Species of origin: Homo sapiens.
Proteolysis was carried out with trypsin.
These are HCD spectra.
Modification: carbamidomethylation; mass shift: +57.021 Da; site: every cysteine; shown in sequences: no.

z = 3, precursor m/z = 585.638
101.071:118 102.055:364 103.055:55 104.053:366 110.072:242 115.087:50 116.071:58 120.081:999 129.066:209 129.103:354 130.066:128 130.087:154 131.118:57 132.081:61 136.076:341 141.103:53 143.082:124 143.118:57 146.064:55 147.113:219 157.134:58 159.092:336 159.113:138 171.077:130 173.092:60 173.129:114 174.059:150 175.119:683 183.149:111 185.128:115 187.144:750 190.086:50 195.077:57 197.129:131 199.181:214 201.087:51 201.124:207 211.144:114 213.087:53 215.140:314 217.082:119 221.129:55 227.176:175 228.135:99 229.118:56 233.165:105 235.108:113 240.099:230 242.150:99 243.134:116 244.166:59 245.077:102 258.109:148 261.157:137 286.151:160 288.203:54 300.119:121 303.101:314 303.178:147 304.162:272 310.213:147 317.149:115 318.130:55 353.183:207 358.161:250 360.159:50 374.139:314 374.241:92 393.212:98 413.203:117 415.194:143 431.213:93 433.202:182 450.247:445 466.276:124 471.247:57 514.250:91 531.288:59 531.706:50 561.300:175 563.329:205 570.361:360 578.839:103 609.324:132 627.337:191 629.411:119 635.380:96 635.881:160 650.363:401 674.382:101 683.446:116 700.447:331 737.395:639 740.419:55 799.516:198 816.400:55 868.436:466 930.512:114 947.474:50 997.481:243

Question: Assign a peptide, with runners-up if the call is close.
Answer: TLSETLLEMSSLFQR
Reliability: 0.99
Runners-up: none in contention

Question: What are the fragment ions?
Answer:
175.12,y1
303.18,y2
450.25,y3
563.33,y4
650.36,y5
737.40,y6
868.44,y7
997.48,y8
215.14,b2
431.21,b4
286.15,y2-NH3
197.13,b2-H2O
413.20,b4-H2O
514.25,b5-H2O
627.34,b6-H2O
740.42,b7-H2O
187.14,a2
300.12,internal-SET-H2O
318.13,internal-SET
101.07,immonium Q
102.06,immonium E
104.05,immonium M
120.08,immonium F

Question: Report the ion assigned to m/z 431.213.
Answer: The identity of the m/z 431.213 peak is b4: the first 4 residues (TLSE), charge 1+.